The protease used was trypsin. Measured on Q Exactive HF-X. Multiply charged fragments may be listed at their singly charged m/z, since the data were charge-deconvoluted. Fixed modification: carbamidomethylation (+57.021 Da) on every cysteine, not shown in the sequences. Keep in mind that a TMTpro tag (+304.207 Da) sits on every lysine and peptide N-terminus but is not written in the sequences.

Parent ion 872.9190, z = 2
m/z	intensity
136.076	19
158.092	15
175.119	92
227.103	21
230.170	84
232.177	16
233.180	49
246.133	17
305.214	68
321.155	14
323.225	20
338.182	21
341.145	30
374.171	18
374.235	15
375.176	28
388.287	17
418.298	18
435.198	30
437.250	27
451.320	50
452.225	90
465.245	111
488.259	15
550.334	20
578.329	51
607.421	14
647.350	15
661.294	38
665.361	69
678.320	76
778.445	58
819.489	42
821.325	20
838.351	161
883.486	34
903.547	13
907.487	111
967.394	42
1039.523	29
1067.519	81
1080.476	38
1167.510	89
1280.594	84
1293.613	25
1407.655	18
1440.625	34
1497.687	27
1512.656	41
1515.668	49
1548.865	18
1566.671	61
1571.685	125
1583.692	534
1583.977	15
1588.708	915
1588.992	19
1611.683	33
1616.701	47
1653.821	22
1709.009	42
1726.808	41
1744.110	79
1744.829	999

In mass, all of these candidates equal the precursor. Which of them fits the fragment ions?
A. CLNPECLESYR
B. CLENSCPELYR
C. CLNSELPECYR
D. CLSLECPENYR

Pick D, CLSLECPENYR. Count of matched b and y ions: 7 for A, 7 for B, 7 for C and 17 for D.

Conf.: almost certain
Fragment assignments: p+ at 1744.829; y6+ at 838.351; b1+ at 465.245; b5+ at 907.487; y1+ at 175.119; y3+ at 452.225; y9+ at 1167.510; y10+ at 1280.594; b6+ at 1067.519; y5+ at 678.320; b3+ at 665.361; intact tag at 305.214; b4+ at 778.445; b2+ at 578.329; y7+ at 967.394; y8+ at 1080.476; y5-NH3+ at 661.294; int(PEN) at 341.145; y3-NH3+ at 435.198; a6+ at 1039.523; a1+ at 437.250; b8+ at 1293.613; y2+ at 338.182; y6-NH3+ at 821.325; a2+ at 550.334; Y immonium at 136.076; b9+ at 1407.655; y1-NH3+ at 158.092; b3-H2O+ at 647.350; y2-NH3+ at 321.155